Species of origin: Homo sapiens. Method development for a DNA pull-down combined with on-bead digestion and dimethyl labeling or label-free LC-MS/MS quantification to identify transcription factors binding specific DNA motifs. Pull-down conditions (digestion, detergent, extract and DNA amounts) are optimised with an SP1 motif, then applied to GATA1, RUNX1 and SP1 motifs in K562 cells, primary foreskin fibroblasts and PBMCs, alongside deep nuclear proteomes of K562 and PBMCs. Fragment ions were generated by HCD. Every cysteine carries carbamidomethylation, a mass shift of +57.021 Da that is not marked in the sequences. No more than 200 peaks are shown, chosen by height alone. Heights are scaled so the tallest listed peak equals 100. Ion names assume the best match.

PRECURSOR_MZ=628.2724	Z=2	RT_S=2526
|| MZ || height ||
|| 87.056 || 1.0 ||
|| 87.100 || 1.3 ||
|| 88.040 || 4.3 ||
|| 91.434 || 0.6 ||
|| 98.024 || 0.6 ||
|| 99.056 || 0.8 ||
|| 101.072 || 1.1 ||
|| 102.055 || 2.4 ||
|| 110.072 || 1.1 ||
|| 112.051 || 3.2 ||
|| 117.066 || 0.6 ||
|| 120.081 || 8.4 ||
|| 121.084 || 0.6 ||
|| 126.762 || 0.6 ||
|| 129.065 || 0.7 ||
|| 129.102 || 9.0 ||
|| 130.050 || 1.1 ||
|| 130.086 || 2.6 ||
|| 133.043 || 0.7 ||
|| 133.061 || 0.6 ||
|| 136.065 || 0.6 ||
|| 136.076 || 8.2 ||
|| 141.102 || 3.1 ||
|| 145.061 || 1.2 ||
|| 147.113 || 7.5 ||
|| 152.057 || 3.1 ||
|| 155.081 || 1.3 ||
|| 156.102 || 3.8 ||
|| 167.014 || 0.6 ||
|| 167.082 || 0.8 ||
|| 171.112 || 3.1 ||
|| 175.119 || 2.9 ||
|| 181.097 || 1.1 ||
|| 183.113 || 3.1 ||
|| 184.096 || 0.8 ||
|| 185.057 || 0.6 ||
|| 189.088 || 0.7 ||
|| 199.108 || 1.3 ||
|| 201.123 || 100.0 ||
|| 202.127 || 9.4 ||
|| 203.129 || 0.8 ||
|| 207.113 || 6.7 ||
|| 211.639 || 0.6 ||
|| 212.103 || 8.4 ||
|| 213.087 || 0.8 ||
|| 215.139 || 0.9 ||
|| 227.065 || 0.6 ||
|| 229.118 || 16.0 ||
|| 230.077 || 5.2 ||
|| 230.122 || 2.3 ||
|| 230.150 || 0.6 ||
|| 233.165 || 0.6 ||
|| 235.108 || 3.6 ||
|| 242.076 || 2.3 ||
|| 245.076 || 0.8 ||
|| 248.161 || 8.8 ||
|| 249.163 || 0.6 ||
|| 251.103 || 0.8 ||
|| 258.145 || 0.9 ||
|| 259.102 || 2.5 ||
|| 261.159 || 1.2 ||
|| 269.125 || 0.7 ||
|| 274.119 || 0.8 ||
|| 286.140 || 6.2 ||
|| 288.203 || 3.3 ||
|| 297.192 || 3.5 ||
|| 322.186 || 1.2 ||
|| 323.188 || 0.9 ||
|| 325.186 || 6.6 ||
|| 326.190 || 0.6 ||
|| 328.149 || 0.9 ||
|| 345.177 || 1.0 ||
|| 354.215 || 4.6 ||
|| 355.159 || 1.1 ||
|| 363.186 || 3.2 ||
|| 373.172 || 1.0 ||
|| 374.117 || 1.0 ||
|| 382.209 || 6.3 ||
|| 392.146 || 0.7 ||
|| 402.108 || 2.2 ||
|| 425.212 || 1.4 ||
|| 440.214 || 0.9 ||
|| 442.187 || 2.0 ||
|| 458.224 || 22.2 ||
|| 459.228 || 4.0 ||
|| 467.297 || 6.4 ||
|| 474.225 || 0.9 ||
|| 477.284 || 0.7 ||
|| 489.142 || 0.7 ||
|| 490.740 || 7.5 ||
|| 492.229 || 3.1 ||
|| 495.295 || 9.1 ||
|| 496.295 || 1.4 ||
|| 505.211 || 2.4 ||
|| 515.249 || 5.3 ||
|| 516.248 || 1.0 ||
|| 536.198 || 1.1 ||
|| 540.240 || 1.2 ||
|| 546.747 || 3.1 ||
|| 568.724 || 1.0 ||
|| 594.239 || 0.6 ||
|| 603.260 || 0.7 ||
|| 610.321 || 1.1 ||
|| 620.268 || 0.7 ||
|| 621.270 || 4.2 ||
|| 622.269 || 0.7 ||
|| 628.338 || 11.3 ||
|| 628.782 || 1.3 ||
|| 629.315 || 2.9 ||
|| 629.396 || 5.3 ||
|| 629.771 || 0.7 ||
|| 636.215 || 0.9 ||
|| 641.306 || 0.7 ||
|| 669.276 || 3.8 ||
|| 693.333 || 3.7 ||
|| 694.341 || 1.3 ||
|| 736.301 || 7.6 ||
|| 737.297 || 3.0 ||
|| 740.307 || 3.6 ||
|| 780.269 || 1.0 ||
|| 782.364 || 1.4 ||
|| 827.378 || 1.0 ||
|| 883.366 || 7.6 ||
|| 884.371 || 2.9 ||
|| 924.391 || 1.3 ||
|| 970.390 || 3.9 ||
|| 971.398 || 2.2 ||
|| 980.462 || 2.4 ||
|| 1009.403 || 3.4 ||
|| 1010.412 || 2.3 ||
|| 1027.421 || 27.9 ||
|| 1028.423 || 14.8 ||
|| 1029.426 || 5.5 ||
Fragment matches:
| m/z | ion |
|---|---|
| 147.113 | y1 +K |
| 248.161 | y2 +T |
| 363.186 | y3 +D |
| 492.229 | y4 +E |
| 621.270 | y5 +E |
| 736.301 | y6 +D |
| 883.366 | y7 +F |
| 442.187 | y7++ |
| 970.390 | y8 +S |
| 1027.421 | y9 +G |
| 229.118 | b2 +DI |
| 286.140 | b3 +G |
| 373.172 | b4 +S |
| 129.102 | y1-H2O |
| 130.086 | y1-NH3 |
| 230.150 | y2-H2O |
| 345.177 | y3-H2O |
| 603.260 | y5-H2O |
| 1009.403 | y9-H2O |
| 505.211 | y9-H2O++ |
| 355.159 | b4-H2O |
| 88.040 | a1 |
| 201.123 | a2 |
| 258.145 | a3 |
| 117.066 | internal GS-CO |
| 145.061 | internal GS |
| 171.112 | internal IG |
| 207.113 | internal SF-CO |
| 227.065 | internal DE-H2O |
| 235.108 | internal SF |
| 245.076 | internal DE |
| 374.117 | internal DEE |
| 392.146 | internal FDE |
| 489.142 | internal DEED |
| 102.055 | immonium E |
| 120.081 | immonium F |
| 121.084 | immonium F iso1 |
| 202.127 | a2 iso1 |
| 203.129 | a2 iso2 |
| 230.122 | b2 iso1 |
| 249.163 | y2 iso1 |
| 622.269 | y5 iso1 |
| 737.297 | y6 iso1 |
| 884.371 | y7 iso1 |
| 971.398 | y8 iso1 |
| 1010.412 | y9-H2O iso1 |
| 1028.423 | y9 iso1 |
| 1029.426 | y9 iso2 |
Shortlist:
- DIGSFDEEDTK 0.99
Modifications: none
Formula: C52H78N12O24
Theoretical neutral mass: 1254.5252 Da
Intensity explained: 59%
Neutral mass: 1254.530 Da
Order taken from the database: D1-I2